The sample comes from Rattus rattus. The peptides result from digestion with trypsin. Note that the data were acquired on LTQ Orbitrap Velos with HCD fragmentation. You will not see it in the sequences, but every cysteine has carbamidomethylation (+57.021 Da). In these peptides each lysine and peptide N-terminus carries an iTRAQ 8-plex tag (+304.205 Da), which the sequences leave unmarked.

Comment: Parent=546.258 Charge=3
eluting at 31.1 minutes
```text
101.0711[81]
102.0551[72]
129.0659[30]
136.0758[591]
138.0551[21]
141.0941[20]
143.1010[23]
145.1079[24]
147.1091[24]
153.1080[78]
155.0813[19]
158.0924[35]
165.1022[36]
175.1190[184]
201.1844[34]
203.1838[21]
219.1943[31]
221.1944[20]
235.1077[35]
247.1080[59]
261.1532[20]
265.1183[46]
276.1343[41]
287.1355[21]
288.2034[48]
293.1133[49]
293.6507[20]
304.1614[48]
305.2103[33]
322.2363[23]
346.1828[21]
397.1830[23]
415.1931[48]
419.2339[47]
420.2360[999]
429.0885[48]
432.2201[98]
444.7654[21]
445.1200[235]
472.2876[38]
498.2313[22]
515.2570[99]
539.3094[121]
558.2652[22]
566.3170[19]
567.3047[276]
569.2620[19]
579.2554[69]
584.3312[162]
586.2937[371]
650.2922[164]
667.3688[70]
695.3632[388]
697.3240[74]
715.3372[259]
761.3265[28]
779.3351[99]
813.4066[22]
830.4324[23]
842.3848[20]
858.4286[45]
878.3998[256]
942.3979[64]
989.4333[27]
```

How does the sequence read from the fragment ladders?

With m/z 546.258 and charge 3+, the precursor has a neutral mass of 1635.752 Da.

y ladder (C-terminus first), start = water + proton (19.018):
y1 175.1190: +156.1012 = R
y2 304.1614: +129.0424 = E
y3 432.2201: +128.0587 = Q
y4 579.2554: +147.0353 = M(+15.99)
y5 650.2922: +71.0368 = A
y6 779.3351: +129.0429 = E
y7 942.3979: +163.0628 = Y
Mass difference, last y ion to MH+: 694.36 = an open gap

The b series is read from the N-terminus and starts from a proton (1.007):
b1 420.2360: +419.2287 = D with the terminal +304.21
b2 567.3047: +147.0687 = F
b3 695.3632: +128.0585 = Q
b4 858.4286: +163.0654 = Y

Matched peptide: DFQYEAM[+15.9949]QER. Calculated mass: 1635.751 Da.

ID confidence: confident
Labelled peaks: [(420.2360, "b1"), (136.0758, "Y immonium"), (695.3632, "b3"), (586.2937, "y5-CH4SO"), (567.3047, "b2"), (715.3372, "y6-CH4SO"), (878.3998, "y7-CH4SO"), (175.1190, "y1"), (650.2922, "y5"), (539.3094, "a2"), (515.2570, "y4-CH4SO"), (779.3351, "y6"), (432.2201, "y3"), (101.0711, "Q immonium"), (102.0551, "E immonium"), (667.3688, "a3"), (579.2554, "y4"), (942.3979, "y7"), (293.1133, "int(YE)"), (304.1614, "y2"), (415.1931, "y3-NH3"), (265.1183, "int(YE-CO)"), (858.4286, "b4"), (276.1343, "int(FQ)"), (158.0924, "y1-NH3"), (305.2103, "cleaved tag"), (761.3265, "y6-H2O"), (830.4324, "a4"), (287.1355, "y2-NH3")]